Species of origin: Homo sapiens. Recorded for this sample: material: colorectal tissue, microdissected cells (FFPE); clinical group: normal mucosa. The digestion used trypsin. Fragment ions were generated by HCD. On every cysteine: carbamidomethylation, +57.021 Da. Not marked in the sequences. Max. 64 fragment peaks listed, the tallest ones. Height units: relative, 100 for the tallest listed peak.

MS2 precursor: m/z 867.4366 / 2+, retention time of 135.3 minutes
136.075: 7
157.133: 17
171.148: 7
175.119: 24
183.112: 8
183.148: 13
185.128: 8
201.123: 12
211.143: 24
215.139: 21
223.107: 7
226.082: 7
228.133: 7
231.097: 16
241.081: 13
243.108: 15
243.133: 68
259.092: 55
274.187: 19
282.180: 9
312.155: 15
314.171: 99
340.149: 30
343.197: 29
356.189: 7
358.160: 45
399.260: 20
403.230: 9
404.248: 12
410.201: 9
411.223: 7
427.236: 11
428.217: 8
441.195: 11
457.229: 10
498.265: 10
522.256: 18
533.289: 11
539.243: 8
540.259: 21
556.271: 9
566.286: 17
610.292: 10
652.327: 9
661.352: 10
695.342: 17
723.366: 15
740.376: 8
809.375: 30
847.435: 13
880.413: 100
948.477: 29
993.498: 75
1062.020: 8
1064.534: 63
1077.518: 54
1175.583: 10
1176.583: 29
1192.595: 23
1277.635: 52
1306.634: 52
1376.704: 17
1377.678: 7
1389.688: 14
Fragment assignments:
136.075: immonium Y
157.133: internal-AI-CO
175.119: y1
185.128: internal-AI
215.139: a2
228.133: internal-IN
243.108: internal-NQ
243.133: b2
274.187: y2
314.171: b3
356.189: internal-INQ
403.230: y3
566.286: y4
652.327: b6-NH3
723.366: b7-NH3
809.375: y6
880.413: y7
993.498: y8
1064.534: y9
1192.595: y10
1306.634: y11
Proposed peptides:
  IEAINQAIANEYEVR via the M+1 peak | 0.75
  IEAIN[+0.9840]QAIANEYEVR | 0.15
Deamidation and a 13C precursor both add about 1 Da.
Protein: Protein FAM98A (FAM98A, Q8NCA5); Organism: Homo sapiens; Neutral mass: 1732.859 Da (M+1 peak)